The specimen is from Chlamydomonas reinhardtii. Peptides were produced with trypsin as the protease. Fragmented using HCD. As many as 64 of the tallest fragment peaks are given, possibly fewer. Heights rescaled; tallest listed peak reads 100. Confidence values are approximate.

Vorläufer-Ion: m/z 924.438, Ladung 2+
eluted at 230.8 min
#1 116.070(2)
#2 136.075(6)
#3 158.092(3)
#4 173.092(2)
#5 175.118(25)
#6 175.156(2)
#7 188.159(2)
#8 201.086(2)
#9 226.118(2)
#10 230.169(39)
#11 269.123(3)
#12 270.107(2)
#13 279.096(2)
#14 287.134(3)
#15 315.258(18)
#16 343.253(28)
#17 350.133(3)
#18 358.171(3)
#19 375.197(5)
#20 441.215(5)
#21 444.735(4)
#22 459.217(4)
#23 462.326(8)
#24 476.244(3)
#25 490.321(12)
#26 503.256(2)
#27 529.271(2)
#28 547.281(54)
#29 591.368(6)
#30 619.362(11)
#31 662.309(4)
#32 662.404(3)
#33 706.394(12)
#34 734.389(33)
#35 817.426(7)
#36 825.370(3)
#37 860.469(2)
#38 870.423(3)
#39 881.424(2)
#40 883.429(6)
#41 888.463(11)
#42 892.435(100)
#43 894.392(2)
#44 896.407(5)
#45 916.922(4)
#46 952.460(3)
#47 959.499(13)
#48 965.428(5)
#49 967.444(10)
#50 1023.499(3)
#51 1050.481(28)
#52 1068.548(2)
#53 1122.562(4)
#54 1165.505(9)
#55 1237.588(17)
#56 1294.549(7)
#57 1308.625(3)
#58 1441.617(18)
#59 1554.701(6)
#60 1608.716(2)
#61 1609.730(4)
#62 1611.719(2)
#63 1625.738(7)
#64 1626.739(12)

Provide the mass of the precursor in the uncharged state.
Mass (neutral) 1846.861 Da, computed as (m/z − 1.00728) × 2.

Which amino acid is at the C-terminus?
R = arginine.

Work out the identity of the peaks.
- Imm-Y, 136.08
- y1-NH3, 158.09
- internal-AT, 173.09
- y1, 175.12
- internal-AE, 201.09
- intact tag, 230.17
- internal-YD, 279.10
- y2-NH3, 287.13
- a1, 315.26
- b1, 343.25
- internal-AYD, 350.13
- y3-NH3, 358.17
- y3, 375.20
- y4-NH3, 459.22
- a2, 462.33
- y4, 476.24
- b2, 490.32
- y5-H2O, 529.27
- y5, 547.28
- a3, 591.37
- b3, 619.36
- y6, 662.31
- a4, 706.39
- b4, 734.39
- b5-CH4SO, 817.43
- y7, 825.37
- b5, 881.42
- b6-CH4SO, 888.46
- p-CH4SO++, 892.44
- y8, 896.41
- b6, 952.46
- b7-CH4SO, 959.50
- y9, 967.44
- b7, 1023.50
- y10-CH4SO, 1050.48
- b8-CH4SO, 1122.56
- y11-CH4SO, 1165.51
- b9-CH4SO, 1237.59
- y12-CH4SO, 1294.55
- b10-CH4SO, 1308.63
- y13-CH4SO, 1441.62

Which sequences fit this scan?
1) [+229.1629]-LFEDM[+15.9949]AAYDATAER | 99%

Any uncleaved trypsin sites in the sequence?
Count: 0.

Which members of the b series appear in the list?
b1, b2, b3, b4, b5, b6 and b7.